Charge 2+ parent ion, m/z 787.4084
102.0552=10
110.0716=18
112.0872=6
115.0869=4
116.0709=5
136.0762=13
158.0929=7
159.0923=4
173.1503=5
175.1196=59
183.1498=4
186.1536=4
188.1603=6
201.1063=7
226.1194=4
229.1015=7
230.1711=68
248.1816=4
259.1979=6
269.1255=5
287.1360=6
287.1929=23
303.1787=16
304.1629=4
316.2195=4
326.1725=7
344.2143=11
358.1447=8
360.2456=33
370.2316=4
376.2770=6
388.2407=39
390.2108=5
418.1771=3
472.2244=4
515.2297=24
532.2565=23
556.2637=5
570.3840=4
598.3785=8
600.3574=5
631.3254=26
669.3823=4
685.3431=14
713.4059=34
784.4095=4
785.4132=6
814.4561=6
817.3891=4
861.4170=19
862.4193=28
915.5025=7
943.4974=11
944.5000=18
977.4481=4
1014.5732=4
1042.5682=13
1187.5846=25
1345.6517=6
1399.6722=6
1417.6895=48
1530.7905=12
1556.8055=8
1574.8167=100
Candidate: [TMT6plex]-GTPLDTEVPMER, 99%
Modified residues: a TMT 6/10/11-plex tag on the N-terminus
Formula: C64[13C]4H113N16[15N]O23S
Precursor mass error: +0.1 ppm
Explained intensity: 52%
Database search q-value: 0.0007
Protein: Pyruvate carboxylase, mitochondrial (PC, P11498)
Protein's organism: Homo sapiens
Order taken from the database: P3-L4, P9-M10
Marked peaks: {"imm. E": 102.0552, "imm. R-NH3": 112.0872, "y1-NH3": 158.0929, "y1": 175.1196, "tag ion": 230.1711, "a1": 259.1979, "y2-NH3": 287.1360, "b1": 287.1929, "y2": 304.1629, "int PLD": 326.1725, "int PME": 358.1447, "a2": 360.2456, "b2-H2O": 370.2316, "b2": 388.2407, "y3-NH3": 418.1771, "y4-NH3": 515.2297, "y4": 532.2565, "int PLDTE": 556.2637, "a4": 570.3840, "b4": 598.3785, "y5": 631.3254, "b5": 713.4059, "b6": 814.4561, "y7": 861.4170, "a7": 915.5025, "b7": 943.4974, "a8": 1014.5732, "b8": 1042.5682}

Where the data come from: The sample is from Homo sapiens. Experimental condition: strain: iPSC line with NKX2-1 GFP and SFTPC tdTomato reporters; material: iPSC-derived alveolar epithelial type 2 cells; genotype: doxycycline-inducible KRAS G12D in AAVS1; extract: whole proteome; tmt mix: doxycycline vs vehicle. Enzyme: trypsin. For these measurements the instrument was Q Exactive HF-X. The software merged each recognised isotope cluster into one peak at charge 1.